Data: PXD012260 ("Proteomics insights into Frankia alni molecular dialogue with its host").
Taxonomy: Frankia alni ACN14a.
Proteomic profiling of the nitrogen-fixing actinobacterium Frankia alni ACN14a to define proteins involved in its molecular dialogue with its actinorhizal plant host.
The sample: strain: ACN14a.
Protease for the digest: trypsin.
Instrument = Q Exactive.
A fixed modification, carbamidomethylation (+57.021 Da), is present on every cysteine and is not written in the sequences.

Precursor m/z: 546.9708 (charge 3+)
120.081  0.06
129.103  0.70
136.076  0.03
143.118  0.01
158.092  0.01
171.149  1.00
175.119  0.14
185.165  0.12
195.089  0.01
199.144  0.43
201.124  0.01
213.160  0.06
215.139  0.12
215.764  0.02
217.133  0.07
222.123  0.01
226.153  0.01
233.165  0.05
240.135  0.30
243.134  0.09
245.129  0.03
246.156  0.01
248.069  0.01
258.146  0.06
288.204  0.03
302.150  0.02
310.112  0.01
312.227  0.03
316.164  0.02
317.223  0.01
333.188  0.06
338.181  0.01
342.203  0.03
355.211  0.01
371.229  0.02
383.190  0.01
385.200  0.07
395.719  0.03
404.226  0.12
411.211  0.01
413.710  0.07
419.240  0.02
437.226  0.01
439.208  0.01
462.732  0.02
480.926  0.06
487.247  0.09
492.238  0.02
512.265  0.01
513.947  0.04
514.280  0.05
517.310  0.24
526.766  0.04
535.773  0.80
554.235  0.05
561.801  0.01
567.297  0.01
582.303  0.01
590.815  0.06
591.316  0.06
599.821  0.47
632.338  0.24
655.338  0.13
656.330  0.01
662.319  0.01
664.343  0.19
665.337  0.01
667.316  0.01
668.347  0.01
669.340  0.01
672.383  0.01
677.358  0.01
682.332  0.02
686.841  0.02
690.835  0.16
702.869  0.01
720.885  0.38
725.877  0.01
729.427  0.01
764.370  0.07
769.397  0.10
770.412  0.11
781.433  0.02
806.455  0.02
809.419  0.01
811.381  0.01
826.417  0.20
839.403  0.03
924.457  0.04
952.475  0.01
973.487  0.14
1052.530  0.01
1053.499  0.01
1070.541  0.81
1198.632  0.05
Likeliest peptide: VVIEKPFGHDLASAR [0.99]
Modifications: none; Molecular formula: C74H119N21O21; Explained intensity: 82%; Bond coverage: 14 of 14; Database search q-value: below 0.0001; Source protein: Glucose-6-phosphate 1-dehydrogenase (zwf, Q0RH17); Location: 169-183
Explained peaks: 175.119 (y1), 246.156 (y2), 333.188 (y3), 404.226 (y4), 517.310 (y5), 632.338 (y6), 769.397 (y7), 385.200 (y7^2), 826.417 (y8), 413.710 (y8^2), 973.487 (y9), 487.247 (y9^2), 1070.541 (y10), 535.773 (y10^2), 1198.632 (y11), 599.821 (y11^2), 664.343 (y12^2), 720.885 (y13^2), 480.926 (y13^3), 770.412 (y14^2), 513.947 (y14^3), 199.144 (b2), 312.227 (b3), 561.801 (b10^2), 158.092 (y1-17), 316.164 (y3-17), 1052.530 (y10-18), 526.766 (y10-18^2), 590.815 (y11-18^2), 655.338 (y12-18^2), 171.149 (a2), 185.165 (internal VI-28), 195.089 (internal GH), 213.160 (internal VI), 215.139 (internal IE-28), 217.133 (internal PF-28), 226.153 (internal KP), 240.135 (internal EK-18), 243.134 (internal IE), 245.129 (internal PF), 258.146 (internal EK), 302.150 (internal PFG), 342.203 (internal VIE), 371.229 (internal IEK), 439.208 (internal PFGH), 554.235 (internal PFGHD), 667.316 (internal PFGHDL), 120.081 (imm F), 514.280 (y14^3 M+1), 591.316 (y11-18^2 M+1)